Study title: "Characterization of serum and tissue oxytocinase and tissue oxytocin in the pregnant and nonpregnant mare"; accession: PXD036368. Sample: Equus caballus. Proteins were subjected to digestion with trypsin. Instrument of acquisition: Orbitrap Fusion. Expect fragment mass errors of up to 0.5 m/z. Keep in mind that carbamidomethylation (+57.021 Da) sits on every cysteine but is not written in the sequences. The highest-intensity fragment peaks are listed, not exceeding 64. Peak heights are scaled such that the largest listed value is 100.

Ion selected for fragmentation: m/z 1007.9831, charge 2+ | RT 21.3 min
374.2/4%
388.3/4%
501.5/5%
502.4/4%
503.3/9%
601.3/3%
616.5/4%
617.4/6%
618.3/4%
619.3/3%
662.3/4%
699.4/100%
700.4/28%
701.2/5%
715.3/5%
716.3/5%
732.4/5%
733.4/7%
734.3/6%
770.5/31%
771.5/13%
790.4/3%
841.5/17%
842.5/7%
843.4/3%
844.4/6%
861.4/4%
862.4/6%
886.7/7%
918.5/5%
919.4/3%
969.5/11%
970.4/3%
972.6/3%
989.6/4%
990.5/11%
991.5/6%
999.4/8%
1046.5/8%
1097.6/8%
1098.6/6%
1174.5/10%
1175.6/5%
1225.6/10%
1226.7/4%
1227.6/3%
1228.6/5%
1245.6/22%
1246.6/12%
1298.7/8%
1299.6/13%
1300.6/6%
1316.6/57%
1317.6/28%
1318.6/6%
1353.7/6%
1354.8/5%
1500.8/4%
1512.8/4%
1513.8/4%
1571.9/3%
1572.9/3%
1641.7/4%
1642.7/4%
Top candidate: DQAEAFQQQQAAPVEGAAR (99%)
Chemical formula: C84H131N27O31
Calculated monoisotopic mass: 2013.9504 Da
Matched intensity: 79%
Protein: Spectrin alpha, erythrocytic 1 (SPTA1, F6ZK25)
Protein's organism: Equus caballus
Neutral mass: 2013.952 Da
Ions assigned:
374.2	y4
503.3	y5
662.3	b6
699.4	y7
700.4	y7 M+1
770.5	y8
771.5	y8 M+1
790.4	b7
841.5	y9
842.5	y9 M+1
918.5	b8
919.4	b8 M+1
969.5	y10
970.4	y10 M+1
1046.5	b9
1097.6	y11
1098.6	y11 M+1
1174.5	b10
1175.6	b10 M+1
1225.6	y12
1226.7	y12 M+1
1228.6	b11-NH3
1245.6	b11
1246.6	b11 M+1
1298.7	b12-H2O
1299.6	b12-NH3
1300.6	b12-NH3 M+1
1316.6	b12
1317.6	b12 M+1
1353.7	y13
1354.8	y13 M+1
1500.8	y14
1512.8	b14
1513.8	b14 M+1
1571.9	y15
1572.9	y15 M+1
1641.7	b15
1642.7	b15 M+1